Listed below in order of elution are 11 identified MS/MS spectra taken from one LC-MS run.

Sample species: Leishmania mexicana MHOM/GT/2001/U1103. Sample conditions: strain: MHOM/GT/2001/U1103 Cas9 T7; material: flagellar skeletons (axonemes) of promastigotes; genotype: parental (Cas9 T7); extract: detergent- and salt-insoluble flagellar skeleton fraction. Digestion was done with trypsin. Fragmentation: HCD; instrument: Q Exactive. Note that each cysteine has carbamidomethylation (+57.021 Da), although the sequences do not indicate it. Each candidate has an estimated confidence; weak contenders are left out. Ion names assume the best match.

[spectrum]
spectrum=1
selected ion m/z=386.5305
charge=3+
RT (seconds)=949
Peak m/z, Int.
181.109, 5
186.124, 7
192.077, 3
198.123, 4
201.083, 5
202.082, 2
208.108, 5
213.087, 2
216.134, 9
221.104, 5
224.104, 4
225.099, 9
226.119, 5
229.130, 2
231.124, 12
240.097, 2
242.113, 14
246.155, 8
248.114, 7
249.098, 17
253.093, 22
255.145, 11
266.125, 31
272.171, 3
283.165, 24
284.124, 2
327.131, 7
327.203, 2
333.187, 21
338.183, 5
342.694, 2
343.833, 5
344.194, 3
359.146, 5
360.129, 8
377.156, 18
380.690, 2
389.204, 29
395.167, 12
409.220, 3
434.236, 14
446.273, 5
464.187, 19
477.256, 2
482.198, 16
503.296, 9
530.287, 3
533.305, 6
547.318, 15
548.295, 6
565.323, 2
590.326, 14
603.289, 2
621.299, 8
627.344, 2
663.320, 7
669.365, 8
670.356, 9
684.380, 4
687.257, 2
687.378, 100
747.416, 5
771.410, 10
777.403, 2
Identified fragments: 565.323 = y4, 283.165 = y4^2, 777.403 = y6 +PD, 389.204 = y6^2, 343.833 = y8^3 +HD, 477.256 = y3-NH3, 548.295 = y4-NH3, 663.320 = y5-NH3, 380.690 = y6-NH3^2
Candidate peptides: {"KHDPDAYRR": 0.85}
Molecular formula: C49H76N18O15 | Mass error: -3.5 ppm | Protein match: Microtubule-associated protein (LMXM_05_0380, E9AKE4)
Apparently also in the isolation window: HQESVGSKPGSLSAR (4+), giving 246.155 = y2, 266.125 = b2, 333.187 = y3, 395.167 = b3, 446.273 = y4, 482.198 = b4, 533.305 = y5, 590.326 = y6, 687.378 = y7

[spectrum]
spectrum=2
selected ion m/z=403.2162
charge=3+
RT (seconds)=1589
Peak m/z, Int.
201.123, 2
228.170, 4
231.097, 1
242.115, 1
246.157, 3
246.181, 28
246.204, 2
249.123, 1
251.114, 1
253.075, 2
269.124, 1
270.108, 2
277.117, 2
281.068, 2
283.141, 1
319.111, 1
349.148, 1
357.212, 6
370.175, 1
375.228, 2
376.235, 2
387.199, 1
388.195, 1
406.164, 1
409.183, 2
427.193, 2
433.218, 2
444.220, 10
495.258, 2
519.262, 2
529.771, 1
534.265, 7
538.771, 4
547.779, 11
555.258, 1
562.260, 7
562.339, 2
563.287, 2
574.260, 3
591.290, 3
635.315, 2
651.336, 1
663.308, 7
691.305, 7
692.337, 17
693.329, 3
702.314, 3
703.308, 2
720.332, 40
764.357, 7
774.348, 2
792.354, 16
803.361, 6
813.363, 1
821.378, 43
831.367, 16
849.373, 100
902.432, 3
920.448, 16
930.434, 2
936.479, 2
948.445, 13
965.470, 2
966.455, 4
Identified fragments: 246.181 = y2 +VK, 375.228 = y3 +E, 651.336 = y5 +FE, 936.479 = y7 +ER, 519.262 = y8^2 +T, 547.779 = y9^2 +G, 228.170 = y2-H2O, 357.212 = y3-H2O, 538.771 = y9-H2O^2
Candidate peptides: {"LGTERFEEVK": 0.90}
Molecular formula: C53H86N14O18 | Mass error: +1.9 ppm | Protein match: Paraflagellar rod protein 2C (LMXM_16_1430, E9AQV6)

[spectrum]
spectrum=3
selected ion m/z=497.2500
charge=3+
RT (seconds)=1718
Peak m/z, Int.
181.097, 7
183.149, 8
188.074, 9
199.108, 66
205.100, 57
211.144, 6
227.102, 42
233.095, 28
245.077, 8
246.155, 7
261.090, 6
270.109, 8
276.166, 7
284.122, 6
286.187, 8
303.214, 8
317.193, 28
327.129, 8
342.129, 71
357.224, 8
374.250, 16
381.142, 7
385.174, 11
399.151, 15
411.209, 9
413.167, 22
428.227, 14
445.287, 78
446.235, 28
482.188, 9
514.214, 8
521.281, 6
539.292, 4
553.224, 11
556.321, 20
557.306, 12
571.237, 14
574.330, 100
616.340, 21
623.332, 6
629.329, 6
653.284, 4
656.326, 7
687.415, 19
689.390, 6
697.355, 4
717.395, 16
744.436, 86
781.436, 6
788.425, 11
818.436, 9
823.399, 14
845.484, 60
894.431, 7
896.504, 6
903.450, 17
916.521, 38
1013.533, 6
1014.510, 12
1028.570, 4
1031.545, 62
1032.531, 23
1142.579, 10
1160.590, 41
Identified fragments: 303.214 = y2 +RK, 374.250 = y3 +A, 445.287 = y4 +A, 574.330 = y5 +E, 687.415 = y6 +L, 744.436 = y7 +G, 845.484 = y8 +T, 916.521 = y9 +A, 1031.545 = y10 +D, 1160.590 = y11 +E, 629.329 = y12^2 +P, 233.095 = b2 +MT, 286.187 = y2-NH3, 357.224 = y3-NH3, 556.321 = y5-H2O, 557.306 = y5-NH3, 1013.533 = y10-H2O, 1142.579 = y11-H2O, 205.100 = a2, 181.097 = int TP-H2O, 199.108 = int TP, 227.102 = int PE, 245.077 = int ED, 342.129 = int PED, 413.167 = int PEDA, 428.227 = int EAAR, 514.214 = int PEDAT, 571.237 = int PEDATG
Candidate peptides: {"MTPEDATGLEAARK": 0.99}
Molecular formula: C61H104N18O23S | Mass error: +2.6 ppm

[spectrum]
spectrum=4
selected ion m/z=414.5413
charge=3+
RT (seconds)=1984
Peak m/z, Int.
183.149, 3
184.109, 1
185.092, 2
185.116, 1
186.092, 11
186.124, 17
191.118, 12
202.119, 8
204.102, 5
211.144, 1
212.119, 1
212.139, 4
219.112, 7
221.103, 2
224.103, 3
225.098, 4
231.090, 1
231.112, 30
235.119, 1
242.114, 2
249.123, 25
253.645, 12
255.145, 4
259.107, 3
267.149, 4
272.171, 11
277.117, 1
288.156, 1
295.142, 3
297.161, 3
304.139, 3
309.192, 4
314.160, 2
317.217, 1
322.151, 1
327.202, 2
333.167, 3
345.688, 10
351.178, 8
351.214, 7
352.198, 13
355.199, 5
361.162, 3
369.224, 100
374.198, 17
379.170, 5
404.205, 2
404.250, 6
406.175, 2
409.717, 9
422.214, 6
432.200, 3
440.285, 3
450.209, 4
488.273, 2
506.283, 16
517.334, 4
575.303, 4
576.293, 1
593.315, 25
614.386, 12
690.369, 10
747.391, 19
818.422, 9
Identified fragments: 272.171 = y2 +PR, 369.224 = y3 +P, 185.116 = y3^2, 506.283 = y4 +H, 253.645 = y4^2, 593.315 = y5 +S, 297.161 = y5^2, 690.369 = y6 +P, 345.688 = y6^2, 747.391 = y7 +G, 374.198 = y7^2, 818.422 = y8 +A, 409.717 = y8^2, 277.117 = b2 +EF, 255.145 = y2-NH3, 351.214 = y3-H2O, 352.198 = y3-NH3, 488.273 = y4-H2O, 575.303 = y5-H2O, 576.293 = y5-NH3, 288.156 = y5-H2O^2, 259.107 = b2-H2O, 406.175 = b3-H2O, 249.123 = a2, 185.092 = int PS, 191.118 = int FA-CO, 219.112 = int FA, 224.103 = int GPS-H2O, 225.098 = int SH, 235.119 = int HP, 242.114 = int GPS, 267.149 = int FF-CO, 295.142 = int FF, 304.139 = int PSH-H2O, 322.151 = int PSH, 379.170 = int GPSH
Candidate peptides: {"EFFAGPSHPPR": 0.99}
Molecular formula: C58H80N16O15 | Mass error: +2.5 ppm | Protein match: Flagellum targeting protein kharon1 (LMXM_36_5850, E9AU20)

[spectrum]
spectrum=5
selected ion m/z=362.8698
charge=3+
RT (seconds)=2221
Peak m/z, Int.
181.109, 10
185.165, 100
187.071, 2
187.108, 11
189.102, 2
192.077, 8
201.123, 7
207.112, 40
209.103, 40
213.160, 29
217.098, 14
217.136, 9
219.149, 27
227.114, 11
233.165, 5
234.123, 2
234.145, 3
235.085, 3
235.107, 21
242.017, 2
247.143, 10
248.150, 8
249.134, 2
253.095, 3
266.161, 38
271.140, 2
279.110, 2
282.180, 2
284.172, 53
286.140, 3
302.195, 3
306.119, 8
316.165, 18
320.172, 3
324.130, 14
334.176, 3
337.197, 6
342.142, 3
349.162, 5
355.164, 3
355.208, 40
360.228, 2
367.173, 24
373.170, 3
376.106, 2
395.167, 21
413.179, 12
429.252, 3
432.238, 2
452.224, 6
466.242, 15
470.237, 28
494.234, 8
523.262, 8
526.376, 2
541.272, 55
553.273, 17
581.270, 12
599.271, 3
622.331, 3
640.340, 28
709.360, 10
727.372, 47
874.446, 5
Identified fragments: 284.172 = y2 +HK, 355.208 = y3 +A, 470.237 = y4 +D, 541.272 = y5 +A, 271.140 = y5^2, 640.340 = y6 +V, 727.372 = y7 +S, 874.446 = y8 +F, 213.160 = b2 +LV, 360.228 = b3 +F, 266.161 = y2-H2O, 337.197 = y3-H2O, 452.224 = y4-H2O, 523.262 = y5-H2O, 622.331 = y6-H2O, 709.360 = y7-H2O, 429.252 = b4-H2O, 185.165 = a2, 181.109 = int AH-CO, 187.071 = int AD, 187.108 = int SV, 207.112 = int FS-CO, 209.103 = int AH, 217.098 = int FS-H2O, 219.149 = int VF-CO, 235.107 = int FS, 247.143 = int VF, 286.140 = int VAD, 316.165 = int VFS-H2O, 324.130 = int DAH, 334.176 = int VFS, 373.170 = int SVAD, 395.167 = int ADAH
Candidate peptides: {"LVFSVADAHK": 0.99}
Molecular formula: C50H79N13O14 | Mass error: +0.6 ppm | Protein match: Cilia- and flagella-associated protein 52 (LMXM_28_1110, E9AZS9)

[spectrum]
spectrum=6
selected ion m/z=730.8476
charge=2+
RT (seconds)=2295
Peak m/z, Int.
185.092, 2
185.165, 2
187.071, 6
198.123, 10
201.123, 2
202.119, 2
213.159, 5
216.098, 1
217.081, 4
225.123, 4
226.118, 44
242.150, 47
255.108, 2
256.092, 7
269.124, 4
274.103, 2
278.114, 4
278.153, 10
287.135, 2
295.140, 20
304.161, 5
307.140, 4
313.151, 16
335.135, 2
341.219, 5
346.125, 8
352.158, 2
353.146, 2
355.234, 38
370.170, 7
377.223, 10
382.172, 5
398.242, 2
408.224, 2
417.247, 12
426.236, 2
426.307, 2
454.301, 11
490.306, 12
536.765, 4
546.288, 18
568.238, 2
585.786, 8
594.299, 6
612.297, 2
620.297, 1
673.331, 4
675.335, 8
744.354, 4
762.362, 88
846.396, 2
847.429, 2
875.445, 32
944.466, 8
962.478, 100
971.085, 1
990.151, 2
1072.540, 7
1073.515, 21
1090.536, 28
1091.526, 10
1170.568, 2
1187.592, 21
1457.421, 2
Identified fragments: 304.161 = y2 +ER, 417.247 = y3 +L, 546.288 = y4 +E, 675.335 = y5 +E, 762.362 = y6 +S, 875.445 = y7 +I, 962.478 = y8 +S, 1090.536 = y9 +Q, 1187.592 = y10 +P, 594.299 = y10^2, 187.071 = b2 +EG, 274.103 = b3 +S, 287.135 = y2-NH3, 744.354 = y6-H2O, 944.466 = y8-H2O, 1073.515 = y9-NH3, 536.765 = y9-H2O^2, 1170.568 = y10-NH3, 585.786 = y10-NH3^2, 256.092 = b3-H2O, 353.146 = b4-H2O, 568.238 = b6-H2O, 185.092 = int SP, 198.123 = int PQ-CO, 201.123 = int SI, 216.098 = int QS, 217.081 = int SE, 226.118 = int PQ, 295.140 = int SPQ-H2O, 313.151 = int SPQ, 346.125 = int SEE, 370.170 = int GSPQ, 426.236 = int PQSI
Candidate peptides: {"EGSPQSISEELER": 0.99}
Molecular formula: C59H97N17O26 | Mass error: +1.1 ppm | Protein match: Uncharacterized protein (LMXM_23_0080, E9AW08)

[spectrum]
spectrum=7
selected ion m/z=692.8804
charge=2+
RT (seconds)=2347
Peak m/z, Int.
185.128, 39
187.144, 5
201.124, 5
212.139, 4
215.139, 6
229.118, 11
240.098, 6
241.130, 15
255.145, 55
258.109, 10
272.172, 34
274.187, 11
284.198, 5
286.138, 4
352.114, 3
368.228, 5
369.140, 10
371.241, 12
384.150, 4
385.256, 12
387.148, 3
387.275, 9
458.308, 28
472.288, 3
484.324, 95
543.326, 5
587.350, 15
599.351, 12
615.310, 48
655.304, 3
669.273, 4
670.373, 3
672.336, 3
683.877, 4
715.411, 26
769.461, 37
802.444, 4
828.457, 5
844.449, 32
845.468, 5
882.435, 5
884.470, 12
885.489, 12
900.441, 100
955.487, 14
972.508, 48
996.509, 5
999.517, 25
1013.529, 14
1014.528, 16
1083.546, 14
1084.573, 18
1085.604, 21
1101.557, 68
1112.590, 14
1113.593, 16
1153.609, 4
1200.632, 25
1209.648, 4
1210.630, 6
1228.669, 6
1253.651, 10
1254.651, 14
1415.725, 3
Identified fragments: 274.187 = y2 +VR, 387.275 = y3 +L, 458.308 = y4 +A, 587.350 = y5 +E, 715.411 = y6 +Q, 844.449 = y7 +E, 972.508 = y8 +Q, 1101.557 = y9 +E, 1200.632 = y10 +V, 185.128 = b2 +AL, 284.198 = b3 +V, 1210.630 = b11, 955.487 = y8-NH3, 1083.546 = y9-H2O, 683.877 = parent-H2O^2, 369.140 = int EQE-H2O, 387.148 = int EQE
Candidate peptides: {"ALVEQEQEALVR": 0.90}
Molecular formula: C59H101N17O21 | Mass error: +7.5 ppm | Protein match: Paraflagellar rod component (LMXM_09_1320, E9AMY4)
Apparently also in the isolation window: ITREDGIDVLPR (2+), giving 215.139 = b2, 272.172 = y2, 371.241 = b3, 385.256 = y3, 484.324 = y4, 599.351 = y5, 615.310 = b5, 769.461 = y7, 900.441 = b8, 1013.529 = y9, 1112.590 = b10, 1209.648 = b11

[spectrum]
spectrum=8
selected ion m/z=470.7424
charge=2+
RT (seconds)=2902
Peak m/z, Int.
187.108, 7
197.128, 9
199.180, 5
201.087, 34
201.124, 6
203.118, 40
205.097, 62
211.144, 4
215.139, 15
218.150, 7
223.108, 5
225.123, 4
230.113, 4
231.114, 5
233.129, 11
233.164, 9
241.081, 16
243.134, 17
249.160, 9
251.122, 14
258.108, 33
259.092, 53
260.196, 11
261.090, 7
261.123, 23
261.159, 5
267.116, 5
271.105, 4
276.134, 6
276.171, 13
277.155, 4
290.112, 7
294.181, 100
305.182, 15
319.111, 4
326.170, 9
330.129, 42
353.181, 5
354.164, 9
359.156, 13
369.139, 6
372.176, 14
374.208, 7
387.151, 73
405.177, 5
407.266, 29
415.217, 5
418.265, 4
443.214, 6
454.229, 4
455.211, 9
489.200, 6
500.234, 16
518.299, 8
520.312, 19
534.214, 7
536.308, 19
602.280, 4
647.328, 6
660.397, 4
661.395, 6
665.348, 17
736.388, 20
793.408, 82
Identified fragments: 294.181 = y2 +FK, 407.266 = y3 +I, 536.308 = y4 +E, 665.348 = y5 +E, 736.388 = y6 +A, 793.408 = y7 +G, 205.097 = b2 +FG, 276.134 = b3 +A, 405.177 = b4 +E, 534.214 = b5 +E, 276.171 = y2-H2O, 277.155 = y2-NH3, 518.299 = y4-H2O, 258.108 = int GAE, 330.129 = int AEE, 354.164 = int EEI-H2O, 372.176 = int EEI, 387.151 = int GAEE, 443.214 = int AEEI
Candidate peptides: {"FGAEEIFK": 0.99}
Molecular formula: C45H65N9O13 | Mass error: +0.1 ppm | Protein match: Transcription activator (LMXM_32_1700, E9B407)

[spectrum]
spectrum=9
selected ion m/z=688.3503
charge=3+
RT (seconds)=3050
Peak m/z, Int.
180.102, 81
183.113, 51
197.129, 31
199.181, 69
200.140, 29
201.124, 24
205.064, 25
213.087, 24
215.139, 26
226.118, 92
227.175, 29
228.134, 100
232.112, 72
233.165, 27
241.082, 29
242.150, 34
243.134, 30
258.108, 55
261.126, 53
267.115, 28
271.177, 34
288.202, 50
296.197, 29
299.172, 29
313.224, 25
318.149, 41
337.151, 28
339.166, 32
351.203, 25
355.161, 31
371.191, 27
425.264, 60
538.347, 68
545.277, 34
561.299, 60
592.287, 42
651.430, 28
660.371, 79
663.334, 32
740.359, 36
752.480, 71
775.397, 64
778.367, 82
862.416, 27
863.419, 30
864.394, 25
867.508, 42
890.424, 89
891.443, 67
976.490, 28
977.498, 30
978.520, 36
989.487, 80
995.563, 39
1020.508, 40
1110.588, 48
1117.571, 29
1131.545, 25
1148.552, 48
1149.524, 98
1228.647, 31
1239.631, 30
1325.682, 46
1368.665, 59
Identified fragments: 288.202 = y2 +IR, 425.264 = y3 +H, 538.347 = y4 +L, 651.430 = y5 +I, 752.480 = y6 +T, 867.508 = y7 +D, 995.563 = y8 +Q, 1110.588 = y9 +D, 1239.631 = y10 +E, 1368.665 = y11 +E, 228.134 = b3 +VAG, 271.177 = y2-NH3, 740.359 = y12-NH3^2, 200.140 = a3, 242.150 = int AGL, 337.151 = int EPQ-H2O, 355.161 = int EPQ, 371.191 = int AGLE
Candidate peptides: {"VAGLEPQEEDQDTILHIR": 0.99}
Molecular formula: C88H143N25O32 | Mass error: -2.0 ppm | Protein match: Uncharacterized protein (LMXM_31_3010, E9B384)

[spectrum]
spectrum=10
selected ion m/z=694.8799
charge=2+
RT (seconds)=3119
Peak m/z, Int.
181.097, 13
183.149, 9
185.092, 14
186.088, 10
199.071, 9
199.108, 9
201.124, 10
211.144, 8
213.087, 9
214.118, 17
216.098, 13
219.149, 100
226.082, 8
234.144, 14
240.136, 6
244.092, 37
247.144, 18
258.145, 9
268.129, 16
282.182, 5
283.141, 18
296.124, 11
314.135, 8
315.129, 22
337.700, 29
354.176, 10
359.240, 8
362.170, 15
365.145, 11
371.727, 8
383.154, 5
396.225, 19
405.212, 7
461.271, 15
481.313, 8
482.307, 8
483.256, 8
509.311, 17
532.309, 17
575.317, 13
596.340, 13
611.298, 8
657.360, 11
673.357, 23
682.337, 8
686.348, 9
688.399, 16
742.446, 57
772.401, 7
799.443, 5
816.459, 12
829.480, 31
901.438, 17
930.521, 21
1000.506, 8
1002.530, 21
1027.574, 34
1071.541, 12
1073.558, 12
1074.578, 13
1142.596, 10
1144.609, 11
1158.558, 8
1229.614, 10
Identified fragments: 234.144 = y2 +SK, 461.271 = y4 +NI, 532.309 = y5 +A, 742.446 = y7 +PL, 371.727 = y7^2, 829.480 = y8 +S, 930.521 = y9 +T, 1027.574 = y10 +P, 1142.596 = y11 +D, 247.144 = b2 +FV, 362.170 = b3 +D, 219.149 = a2, 282.182 = int PLA, 296.124 = int DPT-H2O, 314.135 = int DPT, 396.225 = int PLAN, 509.311 = int PLANI, 596.340 = int PLANIS
Candidate peptides: {"FVDPTSPLANISK": 0.90}
Molecular formula: C63H101N15O20 | Mass error: +7.6 ppm | Protein match: Squalene monooxygenase (LMXM_13_1620, E9API6)

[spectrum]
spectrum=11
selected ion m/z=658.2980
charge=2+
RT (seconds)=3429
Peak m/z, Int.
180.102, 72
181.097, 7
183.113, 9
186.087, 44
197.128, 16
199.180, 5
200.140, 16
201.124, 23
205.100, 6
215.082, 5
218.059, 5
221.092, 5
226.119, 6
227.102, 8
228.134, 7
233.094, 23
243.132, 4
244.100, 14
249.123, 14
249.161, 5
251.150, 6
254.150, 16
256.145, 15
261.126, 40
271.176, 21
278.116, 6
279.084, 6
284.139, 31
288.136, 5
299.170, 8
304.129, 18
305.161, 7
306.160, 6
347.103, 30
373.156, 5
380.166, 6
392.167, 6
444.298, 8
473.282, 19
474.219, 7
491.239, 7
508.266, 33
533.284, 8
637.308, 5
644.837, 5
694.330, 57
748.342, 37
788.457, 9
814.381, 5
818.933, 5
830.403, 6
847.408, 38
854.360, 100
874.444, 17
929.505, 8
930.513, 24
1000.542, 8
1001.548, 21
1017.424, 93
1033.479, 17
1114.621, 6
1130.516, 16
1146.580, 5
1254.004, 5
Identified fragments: 508.266 = y3 +WFR, 637.308 = y4 +E, 694.330 = y5 +G, 854.360 = y6 +C, 1017.424 = y7 +Y, 1130.516 = y8 +L, 186.087 = b3 +GGA, 299.170 = b4 +L, 305.161 = y2-NH3, 491.239 = y3-NH3, 271.176 = a4, 347.103 = int CGE
Candidate peptides: {"GGALYCGEWFR": 0.99}
Molecular formula: C60H82N16O16S | Mass error: -0.1 ppm | Protein match: Phosphatidylinositol 4-phosphate 5-kinase (LMXM_05_1080, E9AKL5)